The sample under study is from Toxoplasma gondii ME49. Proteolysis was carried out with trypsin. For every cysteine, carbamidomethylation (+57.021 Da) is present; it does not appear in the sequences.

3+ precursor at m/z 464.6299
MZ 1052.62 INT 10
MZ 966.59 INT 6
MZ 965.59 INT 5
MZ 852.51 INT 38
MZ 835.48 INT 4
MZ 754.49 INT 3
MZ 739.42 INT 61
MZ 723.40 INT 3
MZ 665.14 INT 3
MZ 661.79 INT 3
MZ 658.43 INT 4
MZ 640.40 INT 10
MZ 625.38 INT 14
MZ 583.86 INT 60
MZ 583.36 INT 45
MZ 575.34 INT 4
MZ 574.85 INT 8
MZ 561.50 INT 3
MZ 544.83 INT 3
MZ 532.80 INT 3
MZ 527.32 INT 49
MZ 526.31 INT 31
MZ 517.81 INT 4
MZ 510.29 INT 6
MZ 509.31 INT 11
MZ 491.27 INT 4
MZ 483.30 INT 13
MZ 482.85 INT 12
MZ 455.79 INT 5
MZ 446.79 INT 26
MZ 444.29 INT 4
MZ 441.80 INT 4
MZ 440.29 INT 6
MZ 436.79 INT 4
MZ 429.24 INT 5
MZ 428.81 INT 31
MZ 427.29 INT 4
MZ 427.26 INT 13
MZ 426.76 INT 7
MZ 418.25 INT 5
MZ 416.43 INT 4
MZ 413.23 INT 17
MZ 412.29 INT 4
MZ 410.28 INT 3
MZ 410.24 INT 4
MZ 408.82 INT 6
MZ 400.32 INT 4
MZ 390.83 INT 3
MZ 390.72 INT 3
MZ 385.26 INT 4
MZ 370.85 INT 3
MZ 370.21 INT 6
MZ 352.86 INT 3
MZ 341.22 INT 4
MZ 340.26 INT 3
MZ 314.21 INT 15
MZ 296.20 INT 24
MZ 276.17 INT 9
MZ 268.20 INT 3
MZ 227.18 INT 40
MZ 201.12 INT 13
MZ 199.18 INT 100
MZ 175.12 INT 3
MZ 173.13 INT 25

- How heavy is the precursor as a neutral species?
  1390.868 Da; that is (m/z − 1.00728) times 3.

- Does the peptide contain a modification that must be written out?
  None.

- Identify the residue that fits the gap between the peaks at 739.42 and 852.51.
  Peak-to-peak difference 113.09; matches leucine or isoleucine (L/I), residue mass 113.08.

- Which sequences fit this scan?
  IILSLINVLHTR
Match confidence: confident
Not ruled out: none in contention

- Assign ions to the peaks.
  internal-LS-CO	173.13
y1	175.12
a2	199.18
internal-LS	201.12
b2	227.18
y2	276.17
internal-ILS-H2O	296.20
internal-ILS	314.21
b3	340.26
internal-LIN	341.22
y6(2+)	370.21
y3	413.23
y7(2+)	426.76
b4	427.29
internal-LINV	440.29
y8(2+)	483.30
y9-H2O(2+)	517.81
y4	526.31
y10(2+)	583.36
y10(2+) 13C	583.86
y5	625.38
y6	739.42
y7-NH3	835.48
y7	852.51
y8	965.59
y9	1052.62

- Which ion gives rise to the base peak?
  Ion: a2. m/z: 199.18. Corresponds to the first 2 residues (II), charge 1+, minus CO.

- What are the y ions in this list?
  y1, y2, y3, y4, y5, y6, y7, y8, y9 and y10.

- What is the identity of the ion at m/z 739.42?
  Peak m/z 739.42 -> y6: the last 6 residues (NVLHTR), charge 1+.